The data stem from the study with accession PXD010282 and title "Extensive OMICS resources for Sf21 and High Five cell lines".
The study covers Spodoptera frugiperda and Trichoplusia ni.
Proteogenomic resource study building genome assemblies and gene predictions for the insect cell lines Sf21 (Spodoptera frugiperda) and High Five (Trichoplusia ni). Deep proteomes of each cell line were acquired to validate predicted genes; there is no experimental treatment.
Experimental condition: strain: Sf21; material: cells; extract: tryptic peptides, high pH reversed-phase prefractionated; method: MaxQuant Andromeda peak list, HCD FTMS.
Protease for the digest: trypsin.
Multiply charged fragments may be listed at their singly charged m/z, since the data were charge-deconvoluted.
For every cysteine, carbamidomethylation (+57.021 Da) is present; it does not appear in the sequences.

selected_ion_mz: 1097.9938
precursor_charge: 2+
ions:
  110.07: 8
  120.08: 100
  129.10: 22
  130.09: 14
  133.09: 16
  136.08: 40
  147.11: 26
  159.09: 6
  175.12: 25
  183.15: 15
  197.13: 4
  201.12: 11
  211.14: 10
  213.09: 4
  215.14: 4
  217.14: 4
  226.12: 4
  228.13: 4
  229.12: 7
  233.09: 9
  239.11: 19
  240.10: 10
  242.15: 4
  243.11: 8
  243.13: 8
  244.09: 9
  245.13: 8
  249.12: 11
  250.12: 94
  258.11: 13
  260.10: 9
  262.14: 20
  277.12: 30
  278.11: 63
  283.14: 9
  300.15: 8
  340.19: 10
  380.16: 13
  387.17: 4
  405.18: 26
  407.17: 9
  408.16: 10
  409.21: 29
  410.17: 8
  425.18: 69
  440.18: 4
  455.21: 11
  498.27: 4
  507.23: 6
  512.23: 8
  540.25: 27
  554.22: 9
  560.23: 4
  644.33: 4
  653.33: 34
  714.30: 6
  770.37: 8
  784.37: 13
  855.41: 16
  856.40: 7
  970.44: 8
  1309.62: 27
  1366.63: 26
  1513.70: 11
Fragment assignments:
m/z 120.08: Imm-F
m/z 129.10: y1-H2O
m/z 130.09: y1-NH3
m/z 136.08: Imm-Y
m/z 147.11: y1
m/z 183.15: internal-PI-CO
m/z 211.14: internal-PI
m/z 215.14: internal-IE-CO
m/z 217.14: internal-ML-CO
m/z 240.10: internal-EQ-H2O
m/z 243.13: internal-IE
m/z 245.13: internal-ML
m/z 249.12: internal-FE-CO
m/z 250.12: a2
m/z 258.11: internal-EQ
m/z 260.10: b2-H2O
m/z 262.14: y2
m/z 277.12: internal-FE
m/z 278.11: b2
m/z 340.19: internal-PIE
m/z 387.17: internal-FEQ-H2O
m/z 405.18: internal-FEQ
m/z 407.17: b3-H2O
m/z 408.16: b3-NH3
m/z 409.21: y3
m/z 425.18: b3
m/z 440.18: internal-YFE
m/z 455.21: internal-PIED
m/z 507.23: internal-LMFD
m/z 540.25: y4
m/z 554.22: b4
m/z 653.33: y5
m/z 784.37: y6
m/z 855.41: y7
m/z 970.44: y8
m/z 1309.62: y11
m/z 1366.63: y12
m/z 1513.70: y13
Sequence: NYFEQFGPIEDAMLMFDK (99%)
Modified residues: none
Chemical formula: C101H143N21O30S2
Precursor error: -0.9 ppm
Explained intensity: 79%
Bonds covered: 14 of 17
Neutral mass: 2193.973 Da
Residues the ladder does not order: N1-Y2, P8-E10